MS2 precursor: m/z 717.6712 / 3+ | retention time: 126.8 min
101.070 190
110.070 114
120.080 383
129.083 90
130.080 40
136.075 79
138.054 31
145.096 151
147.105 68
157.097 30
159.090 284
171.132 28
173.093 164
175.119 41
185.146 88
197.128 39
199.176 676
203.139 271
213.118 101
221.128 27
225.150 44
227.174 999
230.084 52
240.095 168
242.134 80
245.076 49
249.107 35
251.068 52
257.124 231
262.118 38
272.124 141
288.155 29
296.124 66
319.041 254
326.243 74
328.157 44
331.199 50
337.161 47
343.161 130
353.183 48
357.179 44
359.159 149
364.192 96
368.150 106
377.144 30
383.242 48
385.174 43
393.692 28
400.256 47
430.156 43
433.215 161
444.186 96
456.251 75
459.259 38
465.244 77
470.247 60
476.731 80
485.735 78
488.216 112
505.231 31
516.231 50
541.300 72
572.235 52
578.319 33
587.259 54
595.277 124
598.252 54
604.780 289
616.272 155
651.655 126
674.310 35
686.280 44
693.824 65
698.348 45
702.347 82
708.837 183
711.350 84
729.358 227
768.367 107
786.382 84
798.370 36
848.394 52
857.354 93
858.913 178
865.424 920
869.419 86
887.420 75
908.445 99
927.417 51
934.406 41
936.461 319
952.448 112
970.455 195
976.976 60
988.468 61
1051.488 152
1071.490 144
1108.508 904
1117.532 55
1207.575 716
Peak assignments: 203.139 y2 +LA; 331.199 y3 +Q; 459.259 y4 +Q; 173.093 b2 +TA; 488.216 b4 +WE; 616.272 b5 +Q; 729.358 b6 +L; 786.382 b7 +G; 887.420 b8 +T; 988.468 b9 +T; 598.252 b5-H2O; 711.350 b6-H2O; 768.367 b7-H2O; 869.419 b8-H2O; 970.455 b9-H2O; 1117.532 b10-H2O; 145.096 a2; 101.070 Imm-Q; 120.080 Imm-F; 159.090 Imm-W
Proposed sequence: TAWEQLGTTFNDEAQQQLA, secure, 99%
Mods: none
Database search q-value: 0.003
Protein: GLOBIN domain-containing protein (HPBE_LOCUS8958, A0A183FNA3)
Residues: 151-169
Termini: one end was not made by the enzyme
Order taken from the database: T1-A2, W3-E4, F10-Q15, L18-A19

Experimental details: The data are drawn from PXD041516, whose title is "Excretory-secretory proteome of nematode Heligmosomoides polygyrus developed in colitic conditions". The biological material was derived from Heligmosomoides polygyrus bakeri. The sample: material: excretory-secretory products; time: L4 stage (6 days post infection). Proteins were cut into peptides with trypsin. Mass spectrometer used: LTQ Orbitrap Elite.